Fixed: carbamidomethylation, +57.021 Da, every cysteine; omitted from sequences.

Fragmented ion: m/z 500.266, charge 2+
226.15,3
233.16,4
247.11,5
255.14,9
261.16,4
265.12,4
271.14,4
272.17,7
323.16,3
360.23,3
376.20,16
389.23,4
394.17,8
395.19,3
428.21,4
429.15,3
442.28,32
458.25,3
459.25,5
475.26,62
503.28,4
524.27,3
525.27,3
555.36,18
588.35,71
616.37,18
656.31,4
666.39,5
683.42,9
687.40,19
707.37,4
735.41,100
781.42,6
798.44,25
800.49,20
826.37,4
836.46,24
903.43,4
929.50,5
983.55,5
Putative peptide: YTFLVSNR
Confidence in the match: confident
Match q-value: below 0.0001 | Protein match: TonB-dependent receptor (CCNA_00451, A0A0H3C3S0) | Residues: 212-219 | Species: Caulobacter vibrioides | Precursor neutral mass: 998.517 Da | Order taken from the database: S6-R8
Annotated peaks:
* 233.16 = int FL-CO
* 247.11 = b2-H2O
* 261.16 = int FL
* 265.12 = b2
* 360.23 = int FLV
* 376.20 = y3
* 394.17 = b3-H2O
* 475.26 = y4
* 525.27 = b4
* 588.35 = y5
* 735.41 = y6
* 836.46 = y7
Probably mixed in: AMDQLGLPR (2+, m/z 500.77): y2 272.17, y4 442.28, y5 555.36, y6 683.42, y7 798.44

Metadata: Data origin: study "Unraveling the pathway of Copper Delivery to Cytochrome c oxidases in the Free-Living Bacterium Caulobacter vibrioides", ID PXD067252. Organism: Caulobacter vibrioides NA1000. The sample: strain: NA1000; material: whole cells. Proteolytic enzyme: trypsin. Spectra from timsTOF Pro.